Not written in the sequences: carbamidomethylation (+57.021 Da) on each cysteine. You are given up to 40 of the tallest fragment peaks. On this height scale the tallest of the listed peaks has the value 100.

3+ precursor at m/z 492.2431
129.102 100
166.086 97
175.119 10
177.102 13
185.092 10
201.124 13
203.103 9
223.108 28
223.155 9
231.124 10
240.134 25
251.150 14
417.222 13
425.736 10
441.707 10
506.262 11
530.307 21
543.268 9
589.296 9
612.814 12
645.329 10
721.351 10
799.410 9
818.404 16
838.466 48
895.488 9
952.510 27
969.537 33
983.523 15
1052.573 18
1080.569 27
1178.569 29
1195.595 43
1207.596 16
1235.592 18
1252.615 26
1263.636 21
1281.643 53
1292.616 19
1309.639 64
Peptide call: RKRPGQDGGQDGGF, 0.99
Modified residues: none | Formula: C60H95N23O21 | Theoretical neutral mass: 1473.7073 Da | Explained intensity: 55% | Bond coverage: 7 of 13 | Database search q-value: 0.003 | Organism: Caenorhabditis elegans | Precursor neutral mass: 1473.707 Da | Order not fixed by the main ion series: R1-D7
What each peak is: y1 166.086, y2 223.108, b7 838.466, b8 895.488, b9 952.510, b10 1080.569, b11 1195.595, b12 1252.615, b13 1309.639, b11-NH3 1178.569, b11-H2O^2+ 589.296, b12-NH3 1235.592, b13-NH3 1292.616, a10 1052.573, a13 1281.643

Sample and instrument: Taxon: Caenorhabditis elegans. Sample conditions: strain: syp-4::ha(ie29); gfp::cosa-1(meIs8); genotype: HA-tagged SYP-4, GFP-tagged COSA-1; material: meiotic nuclei from germline; time: young adult (48 hours after L1); medium: peptone-enriched nematode growth medium with E. coli OP50; treatment: bait: anti-HA antibody (SYP-4::HA); extract: anti-HA immunoprecipitation, in-gel digestion. The protease here was chymotrypsin.